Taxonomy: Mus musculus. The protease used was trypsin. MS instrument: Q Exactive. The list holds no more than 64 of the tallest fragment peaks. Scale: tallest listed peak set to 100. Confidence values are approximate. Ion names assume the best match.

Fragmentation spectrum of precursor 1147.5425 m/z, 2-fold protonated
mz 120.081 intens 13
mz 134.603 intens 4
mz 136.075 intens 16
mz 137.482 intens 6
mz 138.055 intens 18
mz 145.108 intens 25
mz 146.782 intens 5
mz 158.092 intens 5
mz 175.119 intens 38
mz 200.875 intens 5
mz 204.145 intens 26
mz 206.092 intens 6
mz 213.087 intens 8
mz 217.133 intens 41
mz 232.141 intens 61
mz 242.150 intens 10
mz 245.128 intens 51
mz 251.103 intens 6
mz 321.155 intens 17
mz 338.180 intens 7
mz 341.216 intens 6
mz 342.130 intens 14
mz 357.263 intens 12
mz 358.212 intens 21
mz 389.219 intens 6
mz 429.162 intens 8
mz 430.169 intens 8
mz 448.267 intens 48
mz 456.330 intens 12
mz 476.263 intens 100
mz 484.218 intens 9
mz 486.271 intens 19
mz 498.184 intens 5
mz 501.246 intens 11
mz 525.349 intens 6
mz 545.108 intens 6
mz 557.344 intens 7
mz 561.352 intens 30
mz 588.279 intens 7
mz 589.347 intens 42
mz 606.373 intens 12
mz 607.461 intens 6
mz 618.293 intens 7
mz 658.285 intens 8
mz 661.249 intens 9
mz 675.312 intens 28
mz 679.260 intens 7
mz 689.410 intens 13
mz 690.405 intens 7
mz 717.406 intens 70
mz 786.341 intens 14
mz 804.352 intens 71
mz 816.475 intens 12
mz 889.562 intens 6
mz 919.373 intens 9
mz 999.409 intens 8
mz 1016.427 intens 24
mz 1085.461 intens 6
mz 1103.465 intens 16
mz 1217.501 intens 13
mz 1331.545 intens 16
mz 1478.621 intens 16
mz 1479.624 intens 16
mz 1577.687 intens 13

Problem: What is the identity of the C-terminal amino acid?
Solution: That is arginine (R).

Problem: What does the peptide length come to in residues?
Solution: 18 residues in total.

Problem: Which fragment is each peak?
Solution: 175.119 = y1; 338.180 = y2; 501.246 = y3; 588.279 = y4; 675.312 = y5; 804.352 = y6; 919.373 = y7; 1016.427 = y8; 1103.465 = y9; 1217.501 = y10; 1331.545 = y11; 1478.621 = y12; 1577.687 = y13; 232.141 = b1; 476.263 = b3; 589.347 = b4; 717.406 = b5; 816.475 = b6; 158.092 = y1-NH3; 321.155 = y2-NH3; 484.218 = y3-NH3; 658.285 = y5-NH3; 786.341 = y6-H2O; 999.409 = y8-NH3; 1085.461 = y9-H2O; 204.145 = a1; 448.267 = a3; 561.352 = a4; 689.410 = a5; 213.087 = internal PD; 217.133 = internal PF-CO; 242.150 = internal LQ; 245.128 = internal PF; 251.103 = internal SY; 341.216 = internal LQV; 342.130 = internal PDE; 358.212 = internal PFL; 389.219 = internal FLQ; 429.162 = internal SPDE; 486.271 = internal PFLQ; 679.260 = internal PDESSY; 120.081 = imm(F); 136.075 = imm(Y); 145.108 = tag ion; 1479.624 = y12 M+1

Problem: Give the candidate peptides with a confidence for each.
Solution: [+144.1021]-SPFLQVFNNSPDESSYYR (0.99)

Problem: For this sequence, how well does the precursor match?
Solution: From the calculated m/z, 1147.5459, an error of -3.0 ppm follows.

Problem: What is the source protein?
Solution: Protein transport protein Sec23A (Sec23a, Q01405), residues 587 to 604; it is shared, with other genes numbering 1.